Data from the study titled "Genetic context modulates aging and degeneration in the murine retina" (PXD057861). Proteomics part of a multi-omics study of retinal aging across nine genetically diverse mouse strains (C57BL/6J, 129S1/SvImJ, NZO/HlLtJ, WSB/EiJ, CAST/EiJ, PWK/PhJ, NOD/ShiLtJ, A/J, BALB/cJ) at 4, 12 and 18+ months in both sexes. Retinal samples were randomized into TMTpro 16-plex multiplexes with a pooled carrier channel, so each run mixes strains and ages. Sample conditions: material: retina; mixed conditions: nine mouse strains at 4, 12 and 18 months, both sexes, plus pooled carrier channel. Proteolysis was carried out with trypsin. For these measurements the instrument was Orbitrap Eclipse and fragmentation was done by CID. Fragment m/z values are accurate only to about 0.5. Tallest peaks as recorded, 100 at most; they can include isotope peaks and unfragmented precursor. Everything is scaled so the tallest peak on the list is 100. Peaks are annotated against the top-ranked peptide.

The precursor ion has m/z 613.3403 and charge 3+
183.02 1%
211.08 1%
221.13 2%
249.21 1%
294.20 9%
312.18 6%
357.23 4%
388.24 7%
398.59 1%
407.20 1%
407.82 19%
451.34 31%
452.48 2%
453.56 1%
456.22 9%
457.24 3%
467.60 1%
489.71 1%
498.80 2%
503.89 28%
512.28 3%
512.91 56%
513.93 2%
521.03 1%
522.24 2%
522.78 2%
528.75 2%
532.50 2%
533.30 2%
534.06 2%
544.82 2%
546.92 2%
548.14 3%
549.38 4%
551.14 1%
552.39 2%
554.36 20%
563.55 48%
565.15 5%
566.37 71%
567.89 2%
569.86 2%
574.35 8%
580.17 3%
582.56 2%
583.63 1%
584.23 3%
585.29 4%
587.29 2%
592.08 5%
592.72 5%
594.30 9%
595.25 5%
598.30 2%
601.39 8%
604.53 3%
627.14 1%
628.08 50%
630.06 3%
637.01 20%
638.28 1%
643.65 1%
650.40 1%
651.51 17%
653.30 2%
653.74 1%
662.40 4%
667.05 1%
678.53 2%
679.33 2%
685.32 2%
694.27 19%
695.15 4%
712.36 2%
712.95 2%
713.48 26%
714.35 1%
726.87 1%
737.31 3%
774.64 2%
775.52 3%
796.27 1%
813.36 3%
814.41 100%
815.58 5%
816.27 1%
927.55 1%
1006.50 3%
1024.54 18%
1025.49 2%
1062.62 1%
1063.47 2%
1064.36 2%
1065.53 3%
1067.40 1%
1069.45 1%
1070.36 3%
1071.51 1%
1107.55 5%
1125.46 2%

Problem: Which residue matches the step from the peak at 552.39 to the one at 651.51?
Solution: Observed 99.12, residue mass 99.07, matched to valine (V).

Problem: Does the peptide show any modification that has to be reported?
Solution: Yes. To report: a TMTpro tag on the N-terminus, carbamidomethylation on C1 and a TMTpro tag on K10.

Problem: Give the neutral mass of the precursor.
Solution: 1836.999 Da, i.e. (m/z − 1.00728) × 3.

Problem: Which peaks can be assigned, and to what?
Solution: y1 +K[TMTpro] = 451.34, y2 +D = 566.37, y3 +F = 713.48, y3^2 = 357.23, y7^2 = 594.30, b2 +[TMTpro]-C[Carbamidomethyl]S = 552.39, b3 +V = 651.51, b5^2 +YP = 456.22, b7^2 +LT = 563.55, b8^2 +F = 637.01, b9^2 +D = 694.27, y2-17 = 549.38, b7-18 = 1107.55, b7-18^2 = 554.36, b8-18^2 = 628.08, b9-18^2 = 685.32, y4^2 or b4^2 = 407.82, b6-18^2 or y6-18^2 = 503.89, y6^2 or b6^2 = 512.91, b4 or y4 = 814.41, b6 or y6 = 1024.54, y1 13C = 452.48, y3 13C = 714.35

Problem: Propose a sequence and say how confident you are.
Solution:
- [TMTpro]-C[Carbamidomethyl]SVYPLTFDK[TMTpro]: 0.99

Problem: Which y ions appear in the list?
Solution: y1, y2, y3 and y7.

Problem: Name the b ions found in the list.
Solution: b2, b3, b5, b7, b8 and b9.

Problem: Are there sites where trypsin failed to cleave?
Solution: No site was missed.